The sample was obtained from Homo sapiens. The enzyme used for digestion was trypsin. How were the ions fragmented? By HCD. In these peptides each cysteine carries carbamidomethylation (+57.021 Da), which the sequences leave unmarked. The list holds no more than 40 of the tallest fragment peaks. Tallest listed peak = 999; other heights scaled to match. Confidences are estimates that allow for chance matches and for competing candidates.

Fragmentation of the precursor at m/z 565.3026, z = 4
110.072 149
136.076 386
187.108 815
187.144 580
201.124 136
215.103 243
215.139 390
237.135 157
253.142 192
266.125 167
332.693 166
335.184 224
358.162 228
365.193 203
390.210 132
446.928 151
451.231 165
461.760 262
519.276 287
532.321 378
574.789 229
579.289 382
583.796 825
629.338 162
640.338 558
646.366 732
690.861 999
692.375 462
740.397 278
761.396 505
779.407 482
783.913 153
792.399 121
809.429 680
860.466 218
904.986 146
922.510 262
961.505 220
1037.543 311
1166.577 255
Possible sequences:
- N(deam)VVHQLSVTLEDLYNGATRK (confident)
Calculated monoisotopic mass: 2257.1703 Da
Cleavages seen: 13 of 19
Protein match: DnaJ homolog subfamily A member 1 (DNAJA1, P31689)
Position in protein: 106-125
Assigned peaks: 690.861 = y12++, 583.796 = y10++, 187.108 = a2, 646.366 = y6, 809.429 = y7, 187.144 = internal TL-CO, 640.338 = y11++, 761.396 = b7-H2O, 779.407 = b7, 692.375 = b6, 215.139 = internal TL, 136.076 = immonium Y, 579.289 = b5, 532.321 = y5, 1037.543 = y9, 519.276 = y9++, 740.397 = y13++, 461.760 = y8++, 922.510 = y8, 1166.577 = y10, 215.103 = b2, 574.789 = y10-H2O++, 358.162 = internal LED, 961.505 = b9-H2O, 860.466 = b8-H2O, 365.193 = internal VHQ, 266.125 = internal HQ, 451.231 = b4, 629.338 = y6-NH3, 237.135 = internal VH, 783.913 = y14++, 110.072 = immonium H, 201.124 = internal LS, 390.210 = b7++, 792.399 = y7-NH3